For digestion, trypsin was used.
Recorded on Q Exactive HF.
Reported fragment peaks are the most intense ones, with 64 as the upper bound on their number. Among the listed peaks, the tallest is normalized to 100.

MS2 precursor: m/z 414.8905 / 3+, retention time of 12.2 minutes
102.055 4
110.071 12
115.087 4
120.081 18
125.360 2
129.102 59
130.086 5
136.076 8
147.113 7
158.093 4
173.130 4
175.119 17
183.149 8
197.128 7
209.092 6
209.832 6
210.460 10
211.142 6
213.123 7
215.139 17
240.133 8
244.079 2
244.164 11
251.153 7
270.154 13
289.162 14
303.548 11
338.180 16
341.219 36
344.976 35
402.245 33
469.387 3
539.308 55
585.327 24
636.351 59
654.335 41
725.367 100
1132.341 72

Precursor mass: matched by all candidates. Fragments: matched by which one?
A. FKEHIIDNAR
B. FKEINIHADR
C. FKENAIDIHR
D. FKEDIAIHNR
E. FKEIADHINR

E.

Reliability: very strong, 98%
What each peak is:
| m/z | ion |
|---|---|
| 725.367 | y6 |
| 539.308 | y4 |
| 654.335 | y5 |
| 402.245 | y3 |
| 120.081 | immonium F |
| 175.119 | y1 |
| 289.162 | y2 |
| 270.154 | y4²⁺ |
| 110.071 | immonium H |
| 251.153 | int. HI |
| 102.055 | immonium E |
| 158.093 | y1-NH3 |